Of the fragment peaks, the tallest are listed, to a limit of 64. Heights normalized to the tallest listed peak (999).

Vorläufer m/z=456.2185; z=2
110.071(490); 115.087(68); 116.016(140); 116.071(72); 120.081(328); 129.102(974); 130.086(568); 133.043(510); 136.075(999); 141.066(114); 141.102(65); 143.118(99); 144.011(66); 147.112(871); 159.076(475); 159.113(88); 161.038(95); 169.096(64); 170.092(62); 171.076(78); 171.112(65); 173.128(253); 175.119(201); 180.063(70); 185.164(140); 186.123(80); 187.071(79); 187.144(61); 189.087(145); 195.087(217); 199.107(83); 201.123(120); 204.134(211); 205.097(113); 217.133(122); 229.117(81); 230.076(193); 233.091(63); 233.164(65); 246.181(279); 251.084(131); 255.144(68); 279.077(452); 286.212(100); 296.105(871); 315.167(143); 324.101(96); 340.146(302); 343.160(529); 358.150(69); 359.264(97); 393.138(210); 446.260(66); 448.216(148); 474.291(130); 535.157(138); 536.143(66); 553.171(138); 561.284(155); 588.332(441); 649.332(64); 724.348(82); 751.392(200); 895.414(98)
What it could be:
- C[+57.0215]YNDLVK, 0.99
Chemical formula: C39H62N10O13S | Theoretical neutral mass: 910.4219 Da | Precursor error: +0.7 ppm | Intensity explained: 52% | Source protein: Arp2/3 complex 34 kDa subunit (DASC09_014100, A0AAV5QI73) | Residues: 60-66 | Observed mass: 910.422 Da | Order taken from the database: none
Assigned peaks: y1 147.11, y2 246.18, y3 359.26, y4 474.29, y5 588.33, y6 751.39, b2 324.10, b4 553.17, y1-H2O 129.10, y1-NH3 130.09, b4-H2O 535.16, b4-NH3 536.14, a1 133.04, a2 296.11, int. NDL 343.16, int. YND 393.14, immonium Y 136.08

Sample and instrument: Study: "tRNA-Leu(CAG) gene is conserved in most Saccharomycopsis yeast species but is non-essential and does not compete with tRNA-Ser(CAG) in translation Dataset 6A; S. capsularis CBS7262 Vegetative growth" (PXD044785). Taxon: Saccharomycopsis capsularis. Recorded for this sample: strain: CBS7262; material: cells; time: vegetative growth, 3 days; medium: YPD agar. The peptides result from digestion with trypsin. Measured on Q Exactive. Multiply charged fragments may be listed at their singly charged m/z, since the data were charge-deconvoluted.